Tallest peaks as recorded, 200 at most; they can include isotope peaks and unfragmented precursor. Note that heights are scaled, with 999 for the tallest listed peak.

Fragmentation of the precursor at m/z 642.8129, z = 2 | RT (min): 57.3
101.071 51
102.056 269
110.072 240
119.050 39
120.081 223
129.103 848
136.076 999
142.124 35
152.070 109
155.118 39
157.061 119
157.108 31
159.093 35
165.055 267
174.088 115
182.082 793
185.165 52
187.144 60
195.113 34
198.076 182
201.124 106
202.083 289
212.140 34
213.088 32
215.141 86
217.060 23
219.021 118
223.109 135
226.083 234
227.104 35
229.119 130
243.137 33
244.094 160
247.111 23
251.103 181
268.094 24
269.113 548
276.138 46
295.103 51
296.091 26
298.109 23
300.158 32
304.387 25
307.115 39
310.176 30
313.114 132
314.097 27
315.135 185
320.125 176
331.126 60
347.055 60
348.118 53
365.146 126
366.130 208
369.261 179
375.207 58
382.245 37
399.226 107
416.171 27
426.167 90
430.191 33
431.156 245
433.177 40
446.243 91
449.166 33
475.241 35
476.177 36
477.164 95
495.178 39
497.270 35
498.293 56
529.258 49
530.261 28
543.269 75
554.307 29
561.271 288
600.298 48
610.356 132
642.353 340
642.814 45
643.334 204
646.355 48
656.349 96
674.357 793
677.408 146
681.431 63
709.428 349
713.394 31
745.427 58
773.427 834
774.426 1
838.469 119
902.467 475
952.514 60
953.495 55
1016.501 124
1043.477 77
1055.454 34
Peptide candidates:
1) KM[Oxidation]VADLVENSY: confident
Mods: oxidation on M2
Theoretical neutral mass: 1283.6068 Da
Mass error: +3.5 ppm
Cleavages seen: 9 of 10
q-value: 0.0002
Neutral mass: 1283.611 Da
Residues the ladder does not order: K1-M2
Identified fragments:
102.06 → imm(E)
136.08 → imm(Y)
174.09 → internal NS-CO
182.08 → y1
201.12 → internal DL-CO
202.08 → internal NS
212.14 → b2-CH4SO
226.08 → internal EN-H2O
229.12 → internal DL
244.09 → internal EN
247.11 → internal M[Oxidation]V
251.10 → y2-H2O
269.11 → y2
276.14 → b2
300.16 → internal ADL
313.11 → internal ENS-H2O
331.13 → internal ENS
365.15 → y3-H2O
366.13 → y3-NH3
375.21 → b3
382.25 → b4-CH4SO
399.23 → internal VADL
430.19 → internal VENS
433.18 → internal M[Oxidation]VAD
446.24 → b4
495.18 → y4-NH3
497.27 → b5-CH4SO
561.27 → b5
610.36 → b6-CH4SO
642.81 → parent^2
656.35 → b6-H2O
674.36 → b6
709.43 → b7-CH4SO
745.43 → a7
773.43 → b7
774.43 → b7 13C
838.47 → b8-CH4SO
902.47 → b8
952.51 → b9-CH4SO
1016.50 → b9

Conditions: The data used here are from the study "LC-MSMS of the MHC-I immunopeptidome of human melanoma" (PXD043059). The origin of the sample is Homo sapiens. Sample details: extract: MHC class I immunoprecipitated peptides. Was there a digestion step? No, the peptides were measured without protease treatment. Tandem mass spectra were obtained on orbitrap.